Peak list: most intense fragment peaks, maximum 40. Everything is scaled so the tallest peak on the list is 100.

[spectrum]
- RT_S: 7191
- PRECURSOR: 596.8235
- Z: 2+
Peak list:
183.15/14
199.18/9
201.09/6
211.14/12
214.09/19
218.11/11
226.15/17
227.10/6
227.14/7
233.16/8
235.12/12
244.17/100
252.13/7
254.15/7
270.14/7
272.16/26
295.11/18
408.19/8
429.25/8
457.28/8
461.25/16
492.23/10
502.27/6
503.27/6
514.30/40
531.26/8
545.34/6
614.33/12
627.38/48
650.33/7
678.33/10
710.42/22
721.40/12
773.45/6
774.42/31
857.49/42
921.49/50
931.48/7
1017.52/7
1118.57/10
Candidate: TGIFM[+15.9949]IGGGVPK (prob. 99%)
Modified residues: oxidation on M5 | Chemical formula: C54H89N13O15S | Monoisotopic mass: 1191.6322 Da | Mass error: +0.2 ppm | Share of listed intensity explained: 68% | Bond coverage: 6 of 11 | Protein match: Deoxyhypusine synthase-like protein (CT0011, Q8KGF7) | Taxon: Chlorobaculum tepidum
Matched peaks:
y2: 244.17
y9: 921.49
y7: 627.38
y9-CH4SO: 857.49
y6: 514.30
y8: 774.42
b3: 272.16
y8-CH4SO: 710.42
internal-FM[+15.9949]: 295.11
y2-H2O: 226.15
y9^2: 461.25
y5: 457.28
y9-CH4SO^2: 429.25
internal-IFM[+15.9949]: 408.19
b3-H2O: 254.15
y2-NH3: 227.14
b5-CH4SO: 502.27

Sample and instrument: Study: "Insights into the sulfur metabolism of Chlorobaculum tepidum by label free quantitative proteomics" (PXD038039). Derived from Chlorobaculum tepidum TLS. Peptides were produced with trypsin as the protease. The fragmentation method was HCD.